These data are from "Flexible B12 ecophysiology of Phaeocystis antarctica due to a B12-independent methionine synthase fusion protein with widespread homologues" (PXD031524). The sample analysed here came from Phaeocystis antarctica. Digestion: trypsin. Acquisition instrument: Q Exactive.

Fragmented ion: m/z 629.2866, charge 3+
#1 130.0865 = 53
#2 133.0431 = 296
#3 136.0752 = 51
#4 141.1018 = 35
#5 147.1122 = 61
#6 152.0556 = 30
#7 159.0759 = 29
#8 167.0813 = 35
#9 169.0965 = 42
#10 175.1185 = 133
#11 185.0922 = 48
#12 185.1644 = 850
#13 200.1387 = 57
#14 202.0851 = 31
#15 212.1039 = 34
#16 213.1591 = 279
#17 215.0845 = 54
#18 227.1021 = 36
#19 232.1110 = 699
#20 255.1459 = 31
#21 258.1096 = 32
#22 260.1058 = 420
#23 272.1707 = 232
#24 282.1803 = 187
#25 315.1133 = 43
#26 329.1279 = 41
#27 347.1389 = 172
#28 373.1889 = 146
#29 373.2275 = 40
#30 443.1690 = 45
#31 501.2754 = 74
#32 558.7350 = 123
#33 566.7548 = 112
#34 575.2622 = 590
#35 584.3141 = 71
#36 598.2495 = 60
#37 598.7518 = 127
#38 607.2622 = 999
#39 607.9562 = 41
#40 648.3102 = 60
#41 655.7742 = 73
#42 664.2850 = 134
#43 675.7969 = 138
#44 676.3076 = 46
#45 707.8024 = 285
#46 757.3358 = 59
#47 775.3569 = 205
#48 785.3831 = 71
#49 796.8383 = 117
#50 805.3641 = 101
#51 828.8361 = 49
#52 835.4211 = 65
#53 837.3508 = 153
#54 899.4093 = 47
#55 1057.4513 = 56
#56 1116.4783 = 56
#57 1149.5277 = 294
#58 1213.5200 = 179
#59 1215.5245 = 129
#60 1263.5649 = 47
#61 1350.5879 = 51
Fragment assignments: 175.12 [y(1)+ +R], 272.17 [y(2)+ +P], 501.28 [y(4)+ +QT], 648.31 [y(5)+ +M(ox)], 899.41 [y(7)+ +NH], 1116.48 [y(9)+ +GC(cam)], 558.74 [y(9)++], 1213.52 [y(10)+ +P], 607.26 [y(10)++], 664.29 [y(11)++ +N], 707.80 [y(12)++ +S], 837.35 [y(14)++ +C(cam)V], 213.16 [b(2)+ +IV], 373.19 [b(3)+ +C(cam)], 255.15 [y(2)-NH3+], 584.31 [y(5)-CH4SO+], 575.26 [y(10)-CH4SO++], 598.25 [y(10)-H2O++], 598.75 [y(10)-NH3++], 1263.56 [y(11)-CH4SO+], 655.77 [y(11)-NH3++], 1350.59 [y(12)-CH4SO+], 675.80 [y(12)-CH4SO++], 828.84 [y(14)-NH3++], 185.16 [a(2)+], 607.96 [p-CH4SO+++], 212.10 [internal NP], 232.11 [internal VC(cam)-CO], 260.11 [internal VC(cam)], 315.11 [internal PGC(cam)], 329.13 [internal C(cam)VS-H2O], 347.14 [internal C(cam)VS], 133.04 [imm. C(cam)]
Rank 1: IVC(cam)VSNPGC(cam)NHM(ox)QTPR [99%]
Modified residues: carbamidomethylation on C3, carbamidomethylation on C9 and oxidation on M12 | Formula: C75H124N26O25S3 | Error: -0.7 ppm | Share of listed intensity explained: 76% | Backbone bonds with an ion: 11 of 15 | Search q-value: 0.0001 | Species: Phaeocystis antarctica | Precursor neutral mass: 1884.838 Da | Order taken from the database: I1-V2, G8-C9, N10-H11, Q13-T14